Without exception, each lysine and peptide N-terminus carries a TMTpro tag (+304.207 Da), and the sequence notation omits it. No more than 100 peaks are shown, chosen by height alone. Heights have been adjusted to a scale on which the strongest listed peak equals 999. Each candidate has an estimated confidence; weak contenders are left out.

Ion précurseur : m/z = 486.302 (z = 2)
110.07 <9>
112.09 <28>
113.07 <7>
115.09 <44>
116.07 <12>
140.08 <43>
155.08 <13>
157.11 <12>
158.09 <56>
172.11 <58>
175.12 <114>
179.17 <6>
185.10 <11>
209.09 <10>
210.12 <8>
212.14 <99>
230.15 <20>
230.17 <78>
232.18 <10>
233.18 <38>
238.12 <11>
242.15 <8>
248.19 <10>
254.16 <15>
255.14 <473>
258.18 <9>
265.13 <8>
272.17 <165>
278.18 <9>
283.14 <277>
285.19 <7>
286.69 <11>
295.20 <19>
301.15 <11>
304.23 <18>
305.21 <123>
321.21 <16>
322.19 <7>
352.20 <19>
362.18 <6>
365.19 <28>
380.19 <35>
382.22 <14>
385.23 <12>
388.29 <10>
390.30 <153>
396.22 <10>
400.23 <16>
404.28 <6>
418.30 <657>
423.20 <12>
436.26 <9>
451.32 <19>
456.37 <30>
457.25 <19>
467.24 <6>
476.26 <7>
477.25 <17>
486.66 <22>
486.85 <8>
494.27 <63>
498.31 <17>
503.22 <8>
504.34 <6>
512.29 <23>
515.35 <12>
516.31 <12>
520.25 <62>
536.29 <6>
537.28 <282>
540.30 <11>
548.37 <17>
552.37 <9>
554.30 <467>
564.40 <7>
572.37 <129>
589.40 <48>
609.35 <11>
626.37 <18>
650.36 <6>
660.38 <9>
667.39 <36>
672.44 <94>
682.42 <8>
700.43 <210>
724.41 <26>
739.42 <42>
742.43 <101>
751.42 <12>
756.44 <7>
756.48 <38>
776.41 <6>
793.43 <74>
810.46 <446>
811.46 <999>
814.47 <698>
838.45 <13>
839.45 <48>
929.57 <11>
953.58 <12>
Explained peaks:
b1: 418.30
y2-17: 255.14
y6: 554.30
y6-17: 537.28
PGAG internal: 283.14
b5: 700.43
y2: 272.17
a1: 390.30
b3: 572.37
cleaved tag: 305.21
y1: 175.12
a5: 672.44
y1-17: 158.09
PGAGP internal: 380.19
imm R-17: 112.09
y5: 457.25
y4: 400.23
y2-18: 254.16
y4-18: 382.22
PG internal: 155.08
y1-18: 157.11
b2: 515.35
b5-18: 682.42
Ranked matches:
  LPGAGPR | good
Modified residues: only the fixed ones; Calculated monoisotopic mass: 970.5885 Da; Share of listed intensity explained: 48%; Protein match: Cardiolipin synthase (CMP-forming) (Crls1, Q80ZM8); Protein's organism: Mus musculus; Neutral mass: 970.589 Da; Residues whose order the peaks leave open: A4-G5

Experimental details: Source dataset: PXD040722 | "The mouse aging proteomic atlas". Sample source (organism): Mus musculus. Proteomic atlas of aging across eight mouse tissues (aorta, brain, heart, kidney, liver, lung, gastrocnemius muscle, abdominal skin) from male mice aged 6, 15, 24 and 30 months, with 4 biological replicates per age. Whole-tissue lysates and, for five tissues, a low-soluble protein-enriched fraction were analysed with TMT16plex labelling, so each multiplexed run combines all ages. Recorded for this sample: strain: C57BL/6J; genotype: wild type; mixed in run: ages 6, 15, 24 and 30 months. The peptides come from proteins digested with trypsin. Which instrument? Orbitrap Fusion Lumos.